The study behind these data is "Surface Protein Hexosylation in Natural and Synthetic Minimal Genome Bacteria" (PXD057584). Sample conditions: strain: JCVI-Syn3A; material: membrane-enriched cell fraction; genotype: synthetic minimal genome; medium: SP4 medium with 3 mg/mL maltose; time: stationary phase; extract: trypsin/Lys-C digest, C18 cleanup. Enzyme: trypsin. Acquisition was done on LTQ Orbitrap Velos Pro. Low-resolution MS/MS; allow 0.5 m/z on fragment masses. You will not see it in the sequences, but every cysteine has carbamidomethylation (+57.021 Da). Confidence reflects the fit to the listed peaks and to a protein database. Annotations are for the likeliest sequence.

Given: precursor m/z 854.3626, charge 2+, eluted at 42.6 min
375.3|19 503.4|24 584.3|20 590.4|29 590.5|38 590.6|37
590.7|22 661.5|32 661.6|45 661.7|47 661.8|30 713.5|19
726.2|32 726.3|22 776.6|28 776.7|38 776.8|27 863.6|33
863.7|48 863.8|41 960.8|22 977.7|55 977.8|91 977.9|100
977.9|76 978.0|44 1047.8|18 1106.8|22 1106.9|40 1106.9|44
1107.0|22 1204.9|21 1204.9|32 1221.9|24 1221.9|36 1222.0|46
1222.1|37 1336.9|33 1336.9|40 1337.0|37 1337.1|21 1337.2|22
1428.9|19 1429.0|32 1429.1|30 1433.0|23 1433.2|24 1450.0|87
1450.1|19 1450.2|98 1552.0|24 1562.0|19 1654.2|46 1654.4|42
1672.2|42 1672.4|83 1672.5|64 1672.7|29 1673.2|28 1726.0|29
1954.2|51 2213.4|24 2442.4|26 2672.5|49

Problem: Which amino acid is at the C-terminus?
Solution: Lysine, symbol K.

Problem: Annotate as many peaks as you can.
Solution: 977.9 (y9), 1450.0 (y13), 863.7 (y8), 661.7 (y6), 1106.9 (y10), 1336.9 (y12), 590.5 (y5), 776.7 (y7), 1221.9 (y11), 503.4 (y4), 1433.0 (y13-NH3), 960.8 (y9-NH3), 1204.9 (y11-NH3), 584.3 (b5-H2O), 1562.0 (b14), 713.5 (b6-H2O), 1428.9 (b13-H2O), 375.3 (y3), 1047.8 (b9)

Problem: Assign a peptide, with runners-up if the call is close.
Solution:
#1 EELDDENSDASQLDK (confidence 99%)

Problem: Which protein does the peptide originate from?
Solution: Lon protease (lon, Q6MTF4, Mycoplasma mycoides), residues 259 to 273.